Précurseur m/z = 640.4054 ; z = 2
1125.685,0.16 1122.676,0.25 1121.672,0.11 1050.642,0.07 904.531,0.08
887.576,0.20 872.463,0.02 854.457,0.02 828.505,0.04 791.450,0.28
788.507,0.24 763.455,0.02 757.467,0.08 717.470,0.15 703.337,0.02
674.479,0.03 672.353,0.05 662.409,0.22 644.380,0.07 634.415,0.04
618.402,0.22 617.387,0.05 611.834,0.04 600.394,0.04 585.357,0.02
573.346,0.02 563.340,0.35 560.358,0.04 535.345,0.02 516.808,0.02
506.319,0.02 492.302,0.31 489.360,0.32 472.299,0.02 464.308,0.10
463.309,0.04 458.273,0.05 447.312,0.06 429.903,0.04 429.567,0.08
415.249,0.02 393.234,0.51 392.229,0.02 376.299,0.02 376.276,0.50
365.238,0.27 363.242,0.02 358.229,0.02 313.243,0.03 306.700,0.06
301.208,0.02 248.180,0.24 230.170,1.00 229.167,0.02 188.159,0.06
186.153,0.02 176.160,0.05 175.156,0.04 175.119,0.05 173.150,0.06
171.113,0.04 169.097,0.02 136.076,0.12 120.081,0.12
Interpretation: (tmt)-YVAVELK(tmt) [almost certain]
PTMs: a TMT 6/10/11-plex tag on the N-terminus and a TMT 6/10/11-plex tag on K7 | Chemical formula: C55[13C]8H104N10[15N]2O15 | Precursor mass error: +0.7 ppm | Matched intensity: 69% | Bond coverage: 6 of 6 | Protein: Protein canopy homolog 3 (CNPY3, Q9BT09) | Protein positions: 54-60 | Observed mass: 1278.796 Da
Fragment matches:
ion	m/z
y1 +K(tmt)	376.276
y2 +L	489.360
y3 +E	618.402
y4 +V	717.470
y5 +A	788.507
y6 +V	887.576
b1 +(tmt)-Y	393.234
b2 +V	492.302
b3 +A	563.340
b4 +V	662.409
b5 +E	791.450
b6 +L	904.531
y3-H2O	600.394
a1	365.238
a2	464.308
a3	535.345
a4	634.415
a5	763.455
internal VA	171.113
imm. Y	136.076
intact tag	230.170

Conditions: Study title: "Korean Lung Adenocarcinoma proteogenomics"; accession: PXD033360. This one is from Homo sapiens. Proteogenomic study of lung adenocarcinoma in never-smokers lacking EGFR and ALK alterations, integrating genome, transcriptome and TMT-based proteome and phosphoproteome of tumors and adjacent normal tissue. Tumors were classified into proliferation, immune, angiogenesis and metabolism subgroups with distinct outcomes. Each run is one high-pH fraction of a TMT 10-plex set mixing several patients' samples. Digestion enzyme: trypsin. The fragmentation method was HCD, and the measurements were made on Q Exactive.